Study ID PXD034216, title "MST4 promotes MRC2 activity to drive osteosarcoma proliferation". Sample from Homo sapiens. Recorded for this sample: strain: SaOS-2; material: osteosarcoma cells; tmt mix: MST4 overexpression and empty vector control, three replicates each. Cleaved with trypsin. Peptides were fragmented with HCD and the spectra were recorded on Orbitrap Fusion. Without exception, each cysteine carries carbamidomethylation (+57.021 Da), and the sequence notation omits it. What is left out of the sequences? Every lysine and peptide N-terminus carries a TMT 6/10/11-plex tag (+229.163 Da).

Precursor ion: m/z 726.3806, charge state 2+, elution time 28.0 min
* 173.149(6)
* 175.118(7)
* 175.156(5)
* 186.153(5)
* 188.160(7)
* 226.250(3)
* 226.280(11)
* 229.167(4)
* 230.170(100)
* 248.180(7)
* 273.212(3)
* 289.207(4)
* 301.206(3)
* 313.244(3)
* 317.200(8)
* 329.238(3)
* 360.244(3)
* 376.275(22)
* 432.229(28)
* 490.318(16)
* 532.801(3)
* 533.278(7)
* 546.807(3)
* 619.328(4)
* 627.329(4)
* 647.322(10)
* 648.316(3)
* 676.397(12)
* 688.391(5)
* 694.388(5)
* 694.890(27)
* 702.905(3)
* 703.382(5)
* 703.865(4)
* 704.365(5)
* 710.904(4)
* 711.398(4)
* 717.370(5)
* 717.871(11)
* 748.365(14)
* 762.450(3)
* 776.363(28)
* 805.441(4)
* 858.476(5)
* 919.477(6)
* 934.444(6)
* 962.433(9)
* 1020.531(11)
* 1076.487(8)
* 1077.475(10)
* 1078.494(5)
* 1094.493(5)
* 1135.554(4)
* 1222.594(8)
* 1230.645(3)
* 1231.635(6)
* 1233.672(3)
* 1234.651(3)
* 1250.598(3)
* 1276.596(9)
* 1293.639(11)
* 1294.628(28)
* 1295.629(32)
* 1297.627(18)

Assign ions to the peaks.
| m/z | ion |
|---|---|
| 376.275 | y1 |
| 490.318 | y2 |
| 676.397 | y3 |
| 805.441 | y4 |
| 919.477 | y5 |
| 1020.531 | y6 |
| 1135.554 | y7 |
| 317.200 | b1 |
| 432.229 | b2 |
| 533.278 | b3 |
| 647.322 | b4 |
| 776.363 | b5 |
| 962.433 | b6 |
| 1076.487 | b7 |
| 289.207 | a1 |
| 619.328 | a4 |
| 748.365 | a5 |
| 934.444 | a6 |
| 717.370 | precursor-H2O^2 |
| 717.871 | precursor-NH3^2 |
| 230.170 | tag ion |

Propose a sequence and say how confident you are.
SDTNEWNK, high

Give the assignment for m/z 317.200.
m/z 317.200: b1, the first residue (S), charge 1+.